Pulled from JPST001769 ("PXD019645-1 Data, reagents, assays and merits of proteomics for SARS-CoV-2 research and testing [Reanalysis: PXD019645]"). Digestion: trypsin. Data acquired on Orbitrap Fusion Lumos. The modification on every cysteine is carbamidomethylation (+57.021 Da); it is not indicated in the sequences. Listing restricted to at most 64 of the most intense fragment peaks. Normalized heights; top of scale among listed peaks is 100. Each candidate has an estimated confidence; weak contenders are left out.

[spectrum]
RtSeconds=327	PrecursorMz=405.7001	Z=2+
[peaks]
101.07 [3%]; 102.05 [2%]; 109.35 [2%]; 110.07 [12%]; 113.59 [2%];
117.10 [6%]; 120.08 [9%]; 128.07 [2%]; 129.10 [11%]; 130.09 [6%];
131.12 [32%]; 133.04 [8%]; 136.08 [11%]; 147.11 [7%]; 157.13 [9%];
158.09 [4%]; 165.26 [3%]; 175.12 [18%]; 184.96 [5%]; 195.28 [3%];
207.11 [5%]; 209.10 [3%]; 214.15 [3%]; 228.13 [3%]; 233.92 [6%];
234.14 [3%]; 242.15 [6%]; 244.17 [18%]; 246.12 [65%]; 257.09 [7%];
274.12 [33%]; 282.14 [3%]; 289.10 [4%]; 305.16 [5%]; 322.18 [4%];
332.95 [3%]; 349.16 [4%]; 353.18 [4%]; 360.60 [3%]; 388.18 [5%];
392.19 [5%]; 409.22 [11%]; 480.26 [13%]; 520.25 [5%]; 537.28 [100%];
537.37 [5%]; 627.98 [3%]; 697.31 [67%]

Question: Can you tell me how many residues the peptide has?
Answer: 7 residues in total.

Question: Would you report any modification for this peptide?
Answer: None to report.

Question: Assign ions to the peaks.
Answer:
175.12 → y1 +R
322.18 → y2 +F
409.22 → y3 +S
480.26 → y4 +A
537.28 → y5 +G
697.31 → y6 +C
349.16 → y6^2
274.12 → b2 +LC
158.09 → y1-NH3
305.16 → y2-NH3
392.19 → y3-NH3
520.25 → y5-NH3
246.12 → a2
289.10 → internal-CGA
120.08 → immonium F
133.04 → immonium C(cam)

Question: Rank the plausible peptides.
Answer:
1) LCGASFR [99%]

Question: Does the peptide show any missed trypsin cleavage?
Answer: No.

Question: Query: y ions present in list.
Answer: y1, y2, y3, y4, y5 and y6.

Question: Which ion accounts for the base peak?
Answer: m/z 537.28, ion y5, the last 5 residues (GASFR), charge 1+.